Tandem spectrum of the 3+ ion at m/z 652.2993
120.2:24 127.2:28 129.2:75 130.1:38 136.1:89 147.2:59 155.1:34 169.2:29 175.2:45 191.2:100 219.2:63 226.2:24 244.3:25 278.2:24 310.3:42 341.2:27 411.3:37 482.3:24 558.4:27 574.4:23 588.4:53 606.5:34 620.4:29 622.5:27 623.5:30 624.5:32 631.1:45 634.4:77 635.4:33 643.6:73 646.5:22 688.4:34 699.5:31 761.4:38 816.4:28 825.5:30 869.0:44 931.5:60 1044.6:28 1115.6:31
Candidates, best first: {"M(+15.99)ASGANYEAIDKNYTYK": 0.50, "M(+15.99)ASGANYEALDKNYTYK": 0.50}
Identified fragments (best match):
191.2	a2
136.1	imm. Y
634.4	b12^2
129.2	y1-18
219.2	b2
931.5	y7
147.2	y1
869.0	y15^2
310.3	y2
761.4	y12^2
411.3	y3
688.4	y5
1115.6	y9
825.5	y14^2
816.4	y6
1044.6	y8
558.4	y9^2
278.2	a3
120.2	a1
574.4	y4
646.5	precursor-18^3

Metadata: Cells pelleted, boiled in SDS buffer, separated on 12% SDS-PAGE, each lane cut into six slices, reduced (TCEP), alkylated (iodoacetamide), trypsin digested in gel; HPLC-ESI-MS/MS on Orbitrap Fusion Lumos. Proteins were subjected to digestion with trypsin. Spectrometer: Orbitrap Fusion Lumos. Fragment masses are of low resolution, good to about 0.5 m/z.